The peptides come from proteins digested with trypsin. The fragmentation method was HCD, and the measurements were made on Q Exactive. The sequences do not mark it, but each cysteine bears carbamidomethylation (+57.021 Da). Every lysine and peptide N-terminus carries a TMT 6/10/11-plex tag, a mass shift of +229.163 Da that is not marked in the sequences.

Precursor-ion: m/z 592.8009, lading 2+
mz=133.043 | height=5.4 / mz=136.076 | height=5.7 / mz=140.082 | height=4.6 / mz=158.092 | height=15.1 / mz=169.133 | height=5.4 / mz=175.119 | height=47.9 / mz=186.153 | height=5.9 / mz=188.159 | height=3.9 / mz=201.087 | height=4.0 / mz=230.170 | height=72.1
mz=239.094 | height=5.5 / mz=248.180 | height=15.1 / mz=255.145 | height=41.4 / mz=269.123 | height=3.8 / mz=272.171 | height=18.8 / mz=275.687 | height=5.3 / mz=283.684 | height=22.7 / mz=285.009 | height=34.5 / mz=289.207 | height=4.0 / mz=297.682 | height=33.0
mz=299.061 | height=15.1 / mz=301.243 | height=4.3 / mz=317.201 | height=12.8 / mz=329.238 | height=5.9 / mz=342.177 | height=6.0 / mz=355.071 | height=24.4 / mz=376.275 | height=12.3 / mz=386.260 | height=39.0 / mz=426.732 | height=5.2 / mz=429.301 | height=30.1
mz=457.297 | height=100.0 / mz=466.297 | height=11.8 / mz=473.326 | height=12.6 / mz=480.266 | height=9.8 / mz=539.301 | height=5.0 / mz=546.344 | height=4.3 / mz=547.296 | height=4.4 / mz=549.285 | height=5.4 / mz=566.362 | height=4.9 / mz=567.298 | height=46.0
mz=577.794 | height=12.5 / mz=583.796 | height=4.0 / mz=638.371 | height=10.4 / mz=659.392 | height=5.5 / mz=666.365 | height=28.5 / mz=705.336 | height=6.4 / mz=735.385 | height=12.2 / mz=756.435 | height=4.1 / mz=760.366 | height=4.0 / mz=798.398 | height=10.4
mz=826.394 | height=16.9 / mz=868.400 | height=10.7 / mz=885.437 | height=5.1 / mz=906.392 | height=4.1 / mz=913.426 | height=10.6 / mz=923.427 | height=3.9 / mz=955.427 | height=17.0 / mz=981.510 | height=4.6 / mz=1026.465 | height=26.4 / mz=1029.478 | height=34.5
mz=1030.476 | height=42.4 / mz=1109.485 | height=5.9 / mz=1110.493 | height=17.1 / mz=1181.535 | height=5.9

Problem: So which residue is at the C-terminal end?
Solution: Arginine (R)

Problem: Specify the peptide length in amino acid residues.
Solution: Residue count: 8.

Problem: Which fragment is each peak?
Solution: 133.043 [imm. C(cam)], 136.076 [imm. Y], 158.092 [y1-NH3], 175.119 [y1], 230.170 [cleaved tag], 255.145 [y2-NH3], 272.171 [y2], 289.207 [a1], 317.201 [b1], 342.177 [y3-NH3], 480.266 [b2], 539.301 [a3], 549.285 [b3-H2O], 567.298 [b3], 583.796 [p-H2O++], 638.371 [a4], 666.365 [b4], 705.336 [y6], 798.398 [a5], 826.394 [b5], 868.400 [y7], 885.437 [a6], 913.426 [b6]

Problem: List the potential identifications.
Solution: SYSVCSPR (99%)